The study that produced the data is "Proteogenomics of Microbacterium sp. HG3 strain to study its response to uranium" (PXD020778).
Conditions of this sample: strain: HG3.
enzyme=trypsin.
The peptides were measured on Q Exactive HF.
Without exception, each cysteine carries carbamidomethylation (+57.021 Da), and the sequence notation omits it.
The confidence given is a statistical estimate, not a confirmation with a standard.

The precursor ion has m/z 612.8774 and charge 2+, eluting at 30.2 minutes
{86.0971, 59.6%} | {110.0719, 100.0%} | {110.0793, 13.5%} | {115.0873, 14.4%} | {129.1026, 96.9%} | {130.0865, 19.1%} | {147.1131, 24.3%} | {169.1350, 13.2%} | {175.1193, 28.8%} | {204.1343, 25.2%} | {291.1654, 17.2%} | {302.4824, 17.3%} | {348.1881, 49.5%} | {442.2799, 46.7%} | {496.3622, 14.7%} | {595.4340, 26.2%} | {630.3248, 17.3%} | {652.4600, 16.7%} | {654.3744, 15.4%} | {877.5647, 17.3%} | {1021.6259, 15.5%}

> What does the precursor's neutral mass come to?
The m/z less the proton mass (1.00728), all multiplied by 2, is 1223.740 Da.

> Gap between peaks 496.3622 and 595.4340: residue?
Observed difference: 99.0718. Matching residue: valine (V). Residue mass: 99.0684.

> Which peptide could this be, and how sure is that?
RLLIVGPQGSGK
P(correct): 0.99

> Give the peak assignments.
86.0971 [immonium L/I], 129.1026 [y1-H2O], 130.0865 [y1-NH3], 147.1131 [y1], 204.1343 [y2], 291.1654 [y3], 348.1881 [y4], 496.3622 [b4], 595.4340 [b5], 630.3248 [y7], 652.4600 [b6], 877.5647 [b8], 1021.6259 [b10]

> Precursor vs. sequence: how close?
Against the calculated m/z of 612.8748, the error is +4.3 ppm.